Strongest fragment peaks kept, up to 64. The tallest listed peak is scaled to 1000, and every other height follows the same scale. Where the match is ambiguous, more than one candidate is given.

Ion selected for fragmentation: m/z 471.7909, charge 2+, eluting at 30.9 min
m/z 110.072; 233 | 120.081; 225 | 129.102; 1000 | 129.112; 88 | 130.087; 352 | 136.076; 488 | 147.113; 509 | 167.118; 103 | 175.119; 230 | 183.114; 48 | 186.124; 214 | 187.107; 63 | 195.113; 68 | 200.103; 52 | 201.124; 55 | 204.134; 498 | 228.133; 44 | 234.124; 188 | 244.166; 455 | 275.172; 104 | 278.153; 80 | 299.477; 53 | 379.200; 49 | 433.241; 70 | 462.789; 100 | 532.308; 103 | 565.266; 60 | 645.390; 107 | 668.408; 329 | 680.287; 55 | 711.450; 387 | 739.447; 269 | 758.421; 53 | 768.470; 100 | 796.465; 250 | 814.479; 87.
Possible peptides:
  [Acetyl]-RVLVTGAGK	0.90
Molecular formula: C41H75N13O12 | Monoisotopic mass: 941.5658 Da | Bond coverage: 6 of 8 | Taxon: Homo sapiens | Residues whose order the peaks leave open: R1-V2, T5-G6
Marked peaks:
m/z 147.113: y1
m/z 204.134: y2
m/z 275.172: y3
m/z 433.241: y5
m/z 532.308: y6
m/z 645.390: y7
m/z 668.408: b6
m/z 739.447: b7
m/z 796.465: b8
m/z 129.102: y1-18
m/z 130.087: y1-17
m/z 186.124: y2-18
m/z 187.107: y2-17
m/z 711.450: a7
m/z 768.470: a8
m/z 462.789: p-18(2+)
m/z 129.112: imm R

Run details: organism=Homo sapiens. The sample: run type: fraction series; material: kidney cortex biopsy, pooled; fraction: gel slice 19. Digestion of the proteins employed trypsin. Instrument for these spectra: Q Exactive HF.